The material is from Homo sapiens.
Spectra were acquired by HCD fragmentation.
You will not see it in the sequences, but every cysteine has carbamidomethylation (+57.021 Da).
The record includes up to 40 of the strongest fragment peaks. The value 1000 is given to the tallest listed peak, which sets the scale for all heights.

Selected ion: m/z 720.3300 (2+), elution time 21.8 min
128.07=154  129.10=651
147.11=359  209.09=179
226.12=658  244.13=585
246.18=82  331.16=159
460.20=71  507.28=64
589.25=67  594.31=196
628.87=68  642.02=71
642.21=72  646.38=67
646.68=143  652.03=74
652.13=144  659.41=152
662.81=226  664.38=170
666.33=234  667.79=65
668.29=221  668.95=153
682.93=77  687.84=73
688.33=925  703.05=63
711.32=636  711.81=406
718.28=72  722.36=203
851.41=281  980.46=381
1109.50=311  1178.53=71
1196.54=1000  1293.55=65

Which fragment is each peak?
y1-H2O 129.10 | y1 147.11 | b2-H2O 226.12 | b2 244.13 | y2 246.18 | b3 331.16 | b4 460.20 | y5 507.28 | b5 589.25 | y6 594.31 | y12^2 662.81 | p-H2O^2 711.32 | p-NH3^2 711.81 | b6 718.28 | y7 722.36 | y8 851.41 | y9 980.46 | y10 1109.50 | y11-H2O 1178.53 | y11 1196.54 | b12 1293.55

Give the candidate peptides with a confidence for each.
DKSEEEQSSSSVK
Certainty: 99%